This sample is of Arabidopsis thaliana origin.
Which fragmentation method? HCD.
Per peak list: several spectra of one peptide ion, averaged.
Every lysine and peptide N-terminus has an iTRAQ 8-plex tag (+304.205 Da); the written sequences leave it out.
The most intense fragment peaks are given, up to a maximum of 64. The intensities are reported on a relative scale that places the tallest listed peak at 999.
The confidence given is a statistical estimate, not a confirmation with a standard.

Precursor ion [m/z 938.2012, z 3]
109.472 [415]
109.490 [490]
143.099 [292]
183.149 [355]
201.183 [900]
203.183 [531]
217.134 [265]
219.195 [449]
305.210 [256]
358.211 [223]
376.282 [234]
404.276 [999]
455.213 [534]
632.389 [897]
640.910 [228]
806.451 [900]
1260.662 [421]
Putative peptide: VLDKPFLMPIEDVFSIQGR
Confidence: 0.60
Other candidates: another sequence or form, probability 0.40
Peak labels:
109.472 [415] = ?
109.490 [490] = ?
143.099 [292] = ?
183.149 [355] = ?
201.183 [900] = ?
203.183 [531] = ?
217.134 [265] = ?
219.195 [449] = ?
305.210 [256] = intact tag
358.211 [223] = PFL internal
376.282 [234] = a(1)
404.276 [999] = b(1)
455.213 [534] = PIED internal
632.389 [897] = b(3)
640.910 [228] = ?
806.451 [900] = y(7)
1260.662 [421] = y(11)